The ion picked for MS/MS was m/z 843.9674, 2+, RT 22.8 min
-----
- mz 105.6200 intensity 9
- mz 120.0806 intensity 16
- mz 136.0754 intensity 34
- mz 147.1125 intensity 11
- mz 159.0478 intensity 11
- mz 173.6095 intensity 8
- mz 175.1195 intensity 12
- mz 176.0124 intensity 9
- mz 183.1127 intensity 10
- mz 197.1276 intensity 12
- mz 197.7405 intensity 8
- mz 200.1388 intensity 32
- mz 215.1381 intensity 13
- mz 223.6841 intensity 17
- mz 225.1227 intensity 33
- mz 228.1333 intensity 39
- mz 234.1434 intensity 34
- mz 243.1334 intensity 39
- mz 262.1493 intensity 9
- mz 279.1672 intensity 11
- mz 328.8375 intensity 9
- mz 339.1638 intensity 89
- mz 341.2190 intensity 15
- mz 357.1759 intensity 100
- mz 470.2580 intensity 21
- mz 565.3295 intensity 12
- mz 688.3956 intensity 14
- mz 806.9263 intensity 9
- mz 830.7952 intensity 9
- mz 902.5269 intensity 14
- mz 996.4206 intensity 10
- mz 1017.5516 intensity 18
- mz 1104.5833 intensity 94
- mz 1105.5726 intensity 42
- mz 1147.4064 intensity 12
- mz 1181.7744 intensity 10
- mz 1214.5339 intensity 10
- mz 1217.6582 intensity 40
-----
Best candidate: ELNLLSDTINNLISK, probability 99%
PTMs: none; Molecular formula: C73H127N19O26; Theoretical neutral mass: 1685.9200 Da; Precursor mass error: +0.2 ppm; Share of listed intensity explained: 69%; Bonds covered: 9 of 14; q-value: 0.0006; Protein match: Poly [ADP-ribose] polymerase (DDB_G0286613, Q54LJ4); Neutral mass: 1685.920 Da; Stretches of unproven order: E1-L2, T8-I9, N10-I13
Fragment ions: 147.1125 -> y1; 200.1388 -> internal-LN-CO; 215.1381 -> a2; 225.1227 -> b2-H2O; 228.1333 -> internal-LN; 234.1434 -> y2; 243.1334 -> b2; 339.1638 -> b3-H2O; 341.2190 -> internal-LNL; 357.1759 -> b3; 470.2580 -> b4; 565.3295 -> b5-H2O; 688.3956 -> y6; 902.5269 -> y8; 1017.5516 -> y9; 1104.5833 -> y10; 1217.6582 -> y11

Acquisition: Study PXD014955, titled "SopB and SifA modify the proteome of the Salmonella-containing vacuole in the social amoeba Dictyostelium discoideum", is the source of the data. Species in the dataset: Dictyostelium discoideum and Salmonella enterica subsp. enterica serovar Typhimurium str. 14028S. Proteolysis was carried out with trypsin. Tandem mass spectra were obtained on Q Exactive by means of HCD fragmentation.